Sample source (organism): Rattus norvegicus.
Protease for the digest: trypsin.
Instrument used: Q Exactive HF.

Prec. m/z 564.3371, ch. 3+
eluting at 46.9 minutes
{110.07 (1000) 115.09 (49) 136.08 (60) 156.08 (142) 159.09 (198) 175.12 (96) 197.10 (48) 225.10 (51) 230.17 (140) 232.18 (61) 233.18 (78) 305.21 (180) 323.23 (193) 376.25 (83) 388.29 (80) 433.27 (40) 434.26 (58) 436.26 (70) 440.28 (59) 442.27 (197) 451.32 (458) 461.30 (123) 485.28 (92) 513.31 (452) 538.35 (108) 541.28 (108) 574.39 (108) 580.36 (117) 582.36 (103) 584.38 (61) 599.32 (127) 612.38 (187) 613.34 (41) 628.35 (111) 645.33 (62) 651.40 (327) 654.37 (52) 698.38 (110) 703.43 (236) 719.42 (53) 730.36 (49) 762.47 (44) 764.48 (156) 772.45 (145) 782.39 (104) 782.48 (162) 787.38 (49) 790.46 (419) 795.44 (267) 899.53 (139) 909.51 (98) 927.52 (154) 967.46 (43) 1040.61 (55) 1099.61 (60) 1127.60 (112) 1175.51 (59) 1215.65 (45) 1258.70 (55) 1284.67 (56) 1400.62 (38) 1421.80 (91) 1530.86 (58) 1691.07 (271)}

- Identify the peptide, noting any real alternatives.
  [TMTpro]-GVLESHLAEK[TMTpro]
Probability correct: 99%

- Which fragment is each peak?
  imm. H 110.07
int. SH-CO 197.10
int. SH 225.10
tag ion 305.21
y5-H2O^2+ 442.27
y1 451.32
b2 461.30
b3 574.39
y2 580.36
y3 651.40
b4 703.43
a5 762.47
y4 764.48
b5-H2O 772.45
b5 790.46
a6 899.53
b6-H2O 909.51
b6 927.52
b7 1040.61
y7-H2O 1099.61

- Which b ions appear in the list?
  b2, b3, b4, b5, b6 and b7.

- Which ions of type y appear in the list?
  y1, y2, y3 and y4.

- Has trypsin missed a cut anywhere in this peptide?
  It has none.